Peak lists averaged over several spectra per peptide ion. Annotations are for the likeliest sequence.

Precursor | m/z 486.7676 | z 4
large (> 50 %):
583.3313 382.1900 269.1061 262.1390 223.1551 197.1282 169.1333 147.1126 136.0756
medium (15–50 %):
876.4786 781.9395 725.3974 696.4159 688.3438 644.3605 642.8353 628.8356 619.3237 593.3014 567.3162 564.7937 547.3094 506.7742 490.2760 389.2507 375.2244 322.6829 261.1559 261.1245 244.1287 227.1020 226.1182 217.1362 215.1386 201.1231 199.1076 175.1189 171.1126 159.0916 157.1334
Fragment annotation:
- y1, 147.1126
- y2, 262.1390
- y3, 375.2244
- y5, 547.3094
- y13++, 725.3974
- y14++, 781.9395
- y15+++, 567.3162
- b3, 382.1900
- b9++, 564.7937
- b10++, 593.3014
- b11++, 642.8353
- y2-H2O, 244.1287
- y11-H2O++, 583.3313
- a2, 217.1362
Candidate peptides:
1. LMHIHENRPGVLTALN(deam)K - confident
Modifications: deamidation on N16
Formula: C85H142N26O24S
Calculated mass: 1943.0411 Da
Share of listed intensity explained: 39%
Cleavages seen: 10 of 16
Protein: D-3-phosphoglycerate dehydrogenase (serA, P0A9T0)
Protein positions: 340-356

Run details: Biological source: Escherichia coli. Peptide fragmentation: HCD.